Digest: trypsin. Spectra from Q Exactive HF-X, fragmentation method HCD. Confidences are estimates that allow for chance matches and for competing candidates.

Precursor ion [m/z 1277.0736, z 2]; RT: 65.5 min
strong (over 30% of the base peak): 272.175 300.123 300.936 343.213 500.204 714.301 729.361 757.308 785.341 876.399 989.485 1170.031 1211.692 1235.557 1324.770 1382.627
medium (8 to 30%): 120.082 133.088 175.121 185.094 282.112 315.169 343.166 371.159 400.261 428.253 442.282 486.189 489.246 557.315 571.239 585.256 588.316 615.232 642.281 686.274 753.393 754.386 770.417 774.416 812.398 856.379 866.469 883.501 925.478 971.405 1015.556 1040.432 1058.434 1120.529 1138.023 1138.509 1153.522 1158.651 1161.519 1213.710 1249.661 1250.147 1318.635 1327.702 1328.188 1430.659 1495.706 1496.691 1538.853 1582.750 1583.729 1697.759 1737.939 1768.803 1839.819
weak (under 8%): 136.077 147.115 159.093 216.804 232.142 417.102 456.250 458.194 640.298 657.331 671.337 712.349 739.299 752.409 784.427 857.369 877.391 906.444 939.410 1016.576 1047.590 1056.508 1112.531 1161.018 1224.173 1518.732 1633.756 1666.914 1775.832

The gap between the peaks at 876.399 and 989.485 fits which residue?
A difference of 113.086 is observed; it matches leucine or isoleucine (L/I), residue mass 113.084.

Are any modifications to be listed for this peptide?
Yes. Modification entry: oxidation on M17.

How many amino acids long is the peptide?
24 amino acid residues.

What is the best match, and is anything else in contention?
VDPSDAEAADSIFDMLM[+15.9949]GDDVAPR, almost certain

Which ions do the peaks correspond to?
* 120.08 = imm. F
* 175.12 = y1
* 185.09 = internal PS
* 272.18 = y2
* 282.11 = internal DPS-H2O
* 300.12 = internal DPS
* 343.17 = internal AEAA
* 343.21 = y3
* 371.16 = internal PSDA
* 442.28 = y4
* 500.20 = internal PSDAE
* 557.32 = y5
* 571.24 = internal PSDAEA
* 585.26 = b6
* 714.30 = b7
* 729.36 = y7
* 785.34 = b8
* 812.40 = y8-CH4SO
* 856.38 = b9
* 876.40 = y8
* 925.48 = y9-CH4SO
* 971.41 = b10
* 989.49 = y9
* 1040.43 = b11-H2O
* 1058.43 = b11
* 1120.53 = y10
* 1138.02 = y22-CH4SO^2
* 1153.52 = b12-H2O
* 1161.02 = y22-H2O^2
* 1161.52 = y22-NH3^2
* 1170.03 = y22^2
* 1235.56 = y11
* 1382.63 = y12
* 1495.71 = y13
* 1582.75 = y14
* 1697.76 = y15
* 1768.80 = y16

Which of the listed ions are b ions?
b6, b7, b8, b9, b10 and b11.

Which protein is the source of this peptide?
DNA gyrase subunit B (gyrB, A0AB35FYF1, Leuconostoc gelidum), residues 630 to 653; it is shared, with other genes numbering 1.

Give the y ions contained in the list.
y1, y2, y3, y4, y5, y7, y8, y9, y10, y11, y12, y13, y14, y15, y16 and y22.